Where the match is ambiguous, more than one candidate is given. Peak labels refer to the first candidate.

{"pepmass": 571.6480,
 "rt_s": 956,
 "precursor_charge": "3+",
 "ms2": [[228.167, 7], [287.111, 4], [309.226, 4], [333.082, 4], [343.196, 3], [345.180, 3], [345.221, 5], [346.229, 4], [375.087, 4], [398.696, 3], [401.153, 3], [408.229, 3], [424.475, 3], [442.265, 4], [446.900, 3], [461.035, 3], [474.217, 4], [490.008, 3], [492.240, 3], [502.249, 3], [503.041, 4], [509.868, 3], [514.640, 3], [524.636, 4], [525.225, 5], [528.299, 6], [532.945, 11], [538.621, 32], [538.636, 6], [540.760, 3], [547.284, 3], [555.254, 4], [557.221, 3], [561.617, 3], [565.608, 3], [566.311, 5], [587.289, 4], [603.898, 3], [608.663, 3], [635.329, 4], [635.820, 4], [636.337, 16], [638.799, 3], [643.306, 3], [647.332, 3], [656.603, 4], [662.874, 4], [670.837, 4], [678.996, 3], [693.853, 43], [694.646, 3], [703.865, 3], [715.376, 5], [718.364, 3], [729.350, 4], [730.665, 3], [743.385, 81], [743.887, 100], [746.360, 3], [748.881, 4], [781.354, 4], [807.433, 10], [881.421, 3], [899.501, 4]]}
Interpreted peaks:
ion	m/z
y3 +GLR	345.221
y5 +SD	547.284
y9	899.501
y10 2+ +R	528.299
y12 2+ +ES	636.337
y13 2+ +D	693.853
y14 2+ +V	743.385
y15 2+ +K	807.433
y15 3+	538.621
b2 +VK	228.167
b4 +VD	442.265
b3-H2O	309.226
int. KVD	343.196
y14 2+ M+1	743.887
Likeliest peptide: VKVDESRPGVVSDGLR
Match confidence: 0.99
Other contenders: none in contention
Modified residues: none
Mass error: +0.3 ppm
Intensity explained: 64%
Backbone bonds with an ion: 8 of 15
Source protein: Late embryogenesis abundant protein At3g53040 (LOC101492177, A0A1S3E2A8)
Position in protein: 274-289
Organism: Cicer arietinum
Specificity: one end was not made by the enzyme
Residues the ladder does not order: E5-S6, P8-V11, S12-D13, G14-R16

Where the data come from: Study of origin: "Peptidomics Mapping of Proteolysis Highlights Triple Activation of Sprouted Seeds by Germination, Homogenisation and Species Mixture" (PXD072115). The study examines how germination, homogenisation of sprouts and co-incubation of homogenates from different species enhance proteolysis of seed proteins. Peptides released from chickpea, lentil, mung bean and broccoli were profiled in soaked seeds, sprouted seeds, and homogenised sprouts incubated alone or mixed with other species. Analysis was carried out on timsTOF Pro.